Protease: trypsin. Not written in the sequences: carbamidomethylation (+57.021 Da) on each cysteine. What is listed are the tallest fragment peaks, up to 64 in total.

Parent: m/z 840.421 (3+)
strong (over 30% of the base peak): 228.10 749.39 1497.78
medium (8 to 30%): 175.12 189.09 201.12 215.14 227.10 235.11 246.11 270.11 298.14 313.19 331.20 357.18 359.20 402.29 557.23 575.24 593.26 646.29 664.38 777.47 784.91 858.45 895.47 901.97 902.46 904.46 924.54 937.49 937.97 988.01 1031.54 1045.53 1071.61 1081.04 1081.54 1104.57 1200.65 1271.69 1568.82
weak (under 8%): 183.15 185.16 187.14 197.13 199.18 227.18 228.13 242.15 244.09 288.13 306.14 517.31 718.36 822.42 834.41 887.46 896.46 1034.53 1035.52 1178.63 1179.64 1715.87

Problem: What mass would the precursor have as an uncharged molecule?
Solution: 2518.241 Da = 3 × (m/z − 1.00728).

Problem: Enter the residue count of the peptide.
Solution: 23 residues in total.

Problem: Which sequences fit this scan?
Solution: STGIADTASFAPEAEFFIFDKVR - firm, 99%

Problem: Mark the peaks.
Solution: 175.12 = y1, 189.09 = b2, 227.10 = internal-PE, 228.10 = b3-H2O, 235.11 = internal-SF, 242.15 = internal-GIA, 246.11 = b3, 298.14 = internal-APE, 306.14 = internal-ASF, 331.20 = a4, 357.18 = internal-GIAD, 359.20 = b4, 402.29 = y3, 517.31 = y4, 664.38 = y5, 749.39 = y12++, 777.47 = y6, 784.91 = y13++, 834.41 = prec-H2O+++, 858.45 = y14++, 901.97 = y15++, 924.54 = y7, 937.49 = y16++, 988.01 = y17++, 1045.53 = y18++, 1071.61 = y8, 1081.04 = y19++, 1081.54 = y19++ M+1, 1200.65 = y9, 1271.69 = y10, 1497.78 = y12, 1568.82 = y13, 1715.87 = y14

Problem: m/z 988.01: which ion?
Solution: The identity of the m/z 988.01 peak is y17++: the last 17 residues (TASFAPEAEFFIFDKVR), charge 2+.

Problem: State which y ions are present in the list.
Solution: y1, y3, y4, y5, y6, y7, y8, y9, y10, y12, y13, y14, y15, y16, y17, y18 and y19.